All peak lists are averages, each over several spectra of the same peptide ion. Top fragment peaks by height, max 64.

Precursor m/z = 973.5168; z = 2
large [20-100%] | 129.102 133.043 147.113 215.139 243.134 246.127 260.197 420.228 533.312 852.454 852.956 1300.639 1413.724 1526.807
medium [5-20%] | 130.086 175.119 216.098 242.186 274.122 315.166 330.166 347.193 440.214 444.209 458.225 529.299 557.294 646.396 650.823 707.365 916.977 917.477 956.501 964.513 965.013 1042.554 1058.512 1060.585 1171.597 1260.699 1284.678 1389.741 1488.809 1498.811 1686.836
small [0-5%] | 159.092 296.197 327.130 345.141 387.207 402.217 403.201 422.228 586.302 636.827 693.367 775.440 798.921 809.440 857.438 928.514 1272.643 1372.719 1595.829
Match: LESQVESLREELIC[Carbamidomethyl]LK 99%
Mods: carbamidomethylation on C14 | Calculated mass: 1945.0190 Da | Matched intensity: 93% | Backbone bonds with an ion: 14 of 15 | Protein: Keratin, type I cuticular Ha4 (KRT34, O76011) | Position in protein: 176-191 | Order not fixed by the main ion series: S7-L8
Annotation:
- y3, 420.228
- b2, 243.134
- y2, 260.197
- y14^2 13C, 852.956
- y1, 147.113
- y14^2, 852.454
- b13, 1526.807
- y1-18, 129.102
- a2, 215.139
- b12, 1413.724
- b11, 1300.639
- int IC[Carbamidomethyl]-28, 246.127
- y4, 533.312
- immonium C(cam), 133.043
- y11, 1389.741
- b11^2, 650.823
- y1-17, 130.086
- int IC[Carbamidomethyl], 274.122
- precursor-17^2, 965.013
- int SQ, 216.098
- a13, 1498.811
- y10, 1260.699
- b12^2, 707.365
- b4, 458.225
- y5, 646.396
- b10, 1171.597
- b4-18, 440.214
- b5, 557.294
- y15^2 13C, 917.477
- b3, 330.166
- y12, 1488.809
- int SQV, 315.166
- precursor-18^2, 964.513
- b14, 1686.836
- y15^2, 916.977
- y2-18, 242.186
- y8, 1060.585
- int ESQV, 444.209
- b9, 1042.554
- a5, 529.299
- int LIC[Carbamidomethyl], 387.207
- b10^2, 586.302
- int ESQ-18, 327.130
- y3-18, 402.217
- a11, 1272.643
- y3-17, 403.201
- y6, 775.440
- y11-17, 1372.719
- int ESQ, 345.141

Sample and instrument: The sample analysed here came from Homo sapiens. The fragments were produced by HCD.